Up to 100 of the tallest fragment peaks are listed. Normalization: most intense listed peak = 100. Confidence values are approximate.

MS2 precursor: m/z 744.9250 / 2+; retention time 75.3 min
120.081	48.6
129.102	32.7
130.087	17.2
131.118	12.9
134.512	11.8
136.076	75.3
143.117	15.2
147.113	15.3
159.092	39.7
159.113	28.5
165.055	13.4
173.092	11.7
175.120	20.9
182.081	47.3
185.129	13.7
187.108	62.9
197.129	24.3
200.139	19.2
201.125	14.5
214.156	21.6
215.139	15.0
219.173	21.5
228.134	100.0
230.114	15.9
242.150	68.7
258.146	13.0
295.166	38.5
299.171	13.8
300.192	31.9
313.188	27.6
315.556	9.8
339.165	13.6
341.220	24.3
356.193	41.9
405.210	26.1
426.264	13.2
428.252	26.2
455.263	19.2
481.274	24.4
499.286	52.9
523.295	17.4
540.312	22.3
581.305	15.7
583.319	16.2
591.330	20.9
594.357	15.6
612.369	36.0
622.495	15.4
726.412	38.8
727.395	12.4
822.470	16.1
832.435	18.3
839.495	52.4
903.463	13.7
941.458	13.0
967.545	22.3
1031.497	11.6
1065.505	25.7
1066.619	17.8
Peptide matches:
- SVLQAINLQVQIY - 99%
Mods: none | Calculated monoisotopic mass: 1487.8348 Da | Backbone bonds with an ion: 11 of 12 | Protein match: Laminin subunit beta-2 (LAMB2, P55268) | Location: 1782-1794 | Order not shown by the fragments: S1-V2
What each peak is:
| m/z | ion |
|---|---|
| 182.081 | y(1) +Y |
| 295.166 | y(2) +I |
| 187.108 | b(2) +SV |
| 300.192 | b(3) +L |
| 428.252 | b(4) +Q |
| 499.286 | b(5) +A |
| 612.369 | b(6) +I |
| 726.412 | b(7) +N |
| 839.495 | b(8) +L |
| 967.545 | b(9) +Q |
| 1066.619 | b(10) +V |
| 405.210 | y(3)-H2O |
| 481.274 | b(5)-H2O |
| 594.357 | b(6)-H2O |
| 822.470 | b(8)-NH3 |
| 159.113 | a(2) |
| 299.171 | internal-AIN |
| 313.188 | internal-LQA |
| 341.220 | internal-VLQ |
| 356.193 | internal-NLQ |
| 455.263 | internal-NLQV |
| 136.076 | imm. Y |

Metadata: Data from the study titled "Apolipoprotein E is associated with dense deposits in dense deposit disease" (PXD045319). Sample origin: Homo sapiens. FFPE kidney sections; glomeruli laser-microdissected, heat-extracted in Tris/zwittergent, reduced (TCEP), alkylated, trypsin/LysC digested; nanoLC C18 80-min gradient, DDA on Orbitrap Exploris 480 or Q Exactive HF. Sample details: material: laser-microdissected glomeruli (FFPE kidney biopsy). Protease used: trypsin.